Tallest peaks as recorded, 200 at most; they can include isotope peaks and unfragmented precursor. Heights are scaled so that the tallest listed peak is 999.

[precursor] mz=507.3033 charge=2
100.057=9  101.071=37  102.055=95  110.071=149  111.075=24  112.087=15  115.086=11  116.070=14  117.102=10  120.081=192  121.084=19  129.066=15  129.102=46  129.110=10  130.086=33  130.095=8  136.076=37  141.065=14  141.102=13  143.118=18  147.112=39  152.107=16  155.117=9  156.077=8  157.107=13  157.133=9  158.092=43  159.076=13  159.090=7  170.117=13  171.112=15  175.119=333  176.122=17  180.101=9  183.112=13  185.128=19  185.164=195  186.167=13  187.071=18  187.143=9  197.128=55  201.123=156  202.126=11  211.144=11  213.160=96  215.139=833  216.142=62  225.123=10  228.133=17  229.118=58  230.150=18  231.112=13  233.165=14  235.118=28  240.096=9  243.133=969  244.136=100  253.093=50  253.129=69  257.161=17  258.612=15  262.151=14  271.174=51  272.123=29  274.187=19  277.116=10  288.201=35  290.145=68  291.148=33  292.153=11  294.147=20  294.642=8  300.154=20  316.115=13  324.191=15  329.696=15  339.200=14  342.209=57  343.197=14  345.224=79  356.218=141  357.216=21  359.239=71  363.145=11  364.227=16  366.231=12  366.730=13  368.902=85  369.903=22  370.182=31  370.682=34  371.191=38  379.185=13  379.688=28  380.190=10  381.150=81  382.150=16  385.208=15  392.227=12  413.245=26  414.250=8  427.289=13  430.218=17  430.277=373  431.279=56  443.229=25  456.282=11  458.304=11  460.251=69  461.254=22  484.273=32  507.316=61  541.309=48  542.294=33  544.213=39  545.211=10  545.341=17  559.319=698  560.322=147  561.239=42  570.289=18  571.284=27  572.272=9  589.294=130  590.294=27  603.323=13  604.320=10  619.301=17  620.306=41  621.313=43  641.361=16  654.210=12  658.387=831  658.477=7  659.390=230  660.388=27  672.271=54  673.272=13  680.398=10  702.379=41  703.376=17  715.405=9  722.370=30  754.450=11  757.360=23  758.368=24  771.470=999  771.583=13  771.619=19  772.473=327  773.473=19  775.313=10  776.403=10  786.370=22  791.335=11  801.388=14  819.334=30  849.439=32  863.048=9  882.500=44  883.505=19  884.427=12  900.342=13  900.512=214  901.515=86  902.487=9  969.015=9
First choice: LEIVEAAIR 99%
Modified residues: none
Molecular formula: C45H80N12O14
Explained intensity: 72%
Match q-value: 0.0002
Identified fragments: y1 = 175.119, y2 = 288.201, y3 = 359.239, y4 = 430.277, y5 = 559.319, y6 = 658.387, y6 2+ = 329.696, y7 = 771.470, y8 = 900.512, b2 = 243.133, b3 = 356.218, y1-H2O = 157.107, y1-NH3 = 158.092, y2-NH3 = 271.174, y3-NH3 = 342.209, y5-H2O = 541.309, y5-NH3 = 542.294, y6-NH3 = 641.361, y7-NH3 = 754.450, y8-H2O = 882.500, b2-H2O = 225.123, a2 = 215.139, internal AI-CO = 157.133, internal AI = 185.128, internal IV-CO = 185.164, internal VE-CO = 201.123, internal IV = 213.160, internal VE = 229.118, internal EAA = 272.123, internal VEA = 300.154, internal VEAA = 371.191, internal EAAI = 385.208, E immonium = 102.055, R-NH3 immonium = 112.087, y1 M+1 = 176.122, internal IV-CO M+1 = 186.167, internal VE-CO M+1 = 202.126, a2 M+1 = 216.142, b2 M+1 = 244.136, y4 M+1 = 431.279, y5 M+1 = 560.322, y6 M+1 = 659.390, y6 M+2 = 660.388, y7 M+1 = 772.473, y7 M+2 = 773.473, y8-H2O M+1 = 883.505, y8 M+1 = 901.515
Apparently also in the isolation window: DHQYQFLEDAVR, 3+, precursor 507.58. Ions: b2 = 253.093, y2 = 274.187, y3 = 345.224, b3 = 381.150, y4 = 460.251, b4 = 544.213, y5 = 589.294, b5 = 672.271, y6 = 702.379

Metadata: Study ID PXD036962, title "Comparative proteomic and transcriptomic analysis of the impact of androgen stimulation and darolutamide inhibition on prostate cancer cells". The sample was sourced from Homo sapiens. Proteolysis: trypsin. MS/MS on Q Exactive Plus, fragmentation by HCD.